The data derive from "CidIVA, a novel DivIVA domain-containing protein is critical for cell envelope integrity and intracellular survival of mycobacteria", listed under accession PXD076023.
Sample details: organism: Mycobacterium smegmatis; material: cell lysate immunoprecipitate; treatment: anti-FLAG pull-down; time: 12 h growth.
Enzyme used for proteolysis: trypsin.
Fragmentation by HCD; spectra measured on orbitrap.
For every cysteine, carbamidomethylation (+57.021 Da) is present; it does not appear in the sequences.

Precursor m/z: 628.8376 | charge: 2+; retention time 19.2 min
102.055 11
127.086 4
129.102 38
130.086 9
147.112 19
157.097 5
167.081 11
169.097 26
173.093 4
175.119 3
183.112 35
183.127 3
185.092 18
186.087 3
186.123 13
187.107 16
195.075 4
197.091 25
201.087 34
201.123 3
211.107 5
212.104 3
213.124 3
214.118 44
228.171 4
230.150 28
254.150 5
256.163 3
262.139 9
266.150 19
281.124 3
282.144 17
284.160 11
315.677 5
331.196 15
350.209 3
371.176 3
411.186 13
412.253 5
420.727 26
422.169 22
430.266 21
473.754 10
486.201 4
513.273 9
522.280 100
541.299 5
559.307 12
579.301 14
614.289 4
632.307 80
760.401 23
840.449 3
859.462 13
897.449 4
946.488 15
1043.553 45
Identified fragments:
mz,ion
147.11,y1 +K
262.14,y2 +D
422.17,y3 +C
632.31,y5 +PI
760.40,y6 +K
859.46,y7 +V
473.75,y8++ +S
1043.55,y9 +P
522.28,y9++
579.30,y10++ +N
214.12,b2 +VN
129.10,y1-H2O
130.09,y1-NH3
614.29,y5-H2O
513.27,y9-H2O++
197.09,b2-NH3
186.12,a2
157.10,int(PS-CO)
167.08,int(PS-H2O)
169.10,int(SV-H2O)
185.09,int(PS)
187.11,int(SV)
212.10,int(NP)
228.17,int(VK)
266.15,int(PSV-H2O)
284.16,int(PSV)
371.18,int(PIC)
412.25,int(PSVK)
486.20,int(PICD)
Possible peptides:
1) VNPSVKPICDK | 99%
PTMs: only the fixed ones
Precursor mass error: +0.9 ppm
Intensity explained: 67%
Backbone bonds with an ion: 9 of 10
Neutral mass: 1255.661 Da
Order taken from the database: P7-I8